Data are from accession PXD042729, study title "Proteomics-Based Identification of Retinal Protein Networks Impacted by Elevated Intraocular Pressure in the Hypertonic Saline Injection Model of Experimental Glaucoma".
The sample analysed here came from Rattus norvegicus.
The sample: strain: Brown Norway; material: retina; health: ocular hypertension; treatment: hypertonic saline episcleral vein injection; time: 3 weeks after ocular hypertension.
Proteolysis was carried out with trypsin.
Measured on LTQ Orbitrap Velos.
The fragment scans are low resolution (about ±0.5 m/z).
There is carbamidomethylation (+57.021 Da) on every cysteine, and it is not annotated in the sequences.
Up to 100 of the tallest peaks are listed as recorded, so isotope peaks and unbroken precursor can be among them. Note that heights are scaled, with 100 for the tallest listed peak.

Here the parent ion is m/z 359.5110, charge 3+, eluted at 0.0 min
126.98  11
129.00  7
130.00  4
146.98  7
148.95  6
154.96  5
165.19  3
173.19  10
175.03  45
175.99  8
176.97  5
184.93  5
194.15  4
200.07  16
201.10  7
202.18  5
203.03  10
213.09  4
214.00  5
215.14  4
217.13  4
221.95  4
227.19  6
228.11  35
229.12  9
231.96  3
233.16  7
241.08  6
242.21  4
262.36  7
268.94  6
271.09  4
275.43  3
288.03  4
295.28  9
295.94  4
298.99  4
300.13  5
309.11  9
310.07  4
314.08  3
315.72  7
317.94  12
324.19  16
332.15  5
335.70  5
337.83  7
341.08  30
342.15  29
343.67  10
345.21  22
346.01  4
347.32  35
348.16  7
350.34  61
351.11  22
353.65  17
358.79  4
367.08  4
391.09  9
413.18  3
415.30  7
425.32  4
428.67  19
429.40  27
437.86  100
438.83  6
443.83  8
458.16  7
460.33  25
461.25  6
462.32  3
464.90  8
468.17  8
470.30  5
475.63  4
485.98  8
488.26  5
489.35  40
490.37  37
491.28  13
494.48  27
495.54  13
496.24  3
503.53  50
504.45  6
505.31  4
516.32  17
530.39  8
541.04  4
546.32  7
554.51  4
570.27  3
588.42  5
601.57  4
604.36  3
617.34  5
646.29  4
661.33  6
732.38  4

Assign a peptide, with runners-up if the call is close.
  MAAADSVQQR (fairly high)

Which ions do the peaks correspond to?
- 437.86: y8²⁺
- 175.03: y1 or a2
- 460.33: b5
- 345.21: b4
- 353.65: precursor-H2O³⁺
- 203.03: b2
- 309.11: y5²⁺
- 530.39: y4
- 461.25: b5+i
- 617.34: y5
- 732.38: y6
- 646.29: b7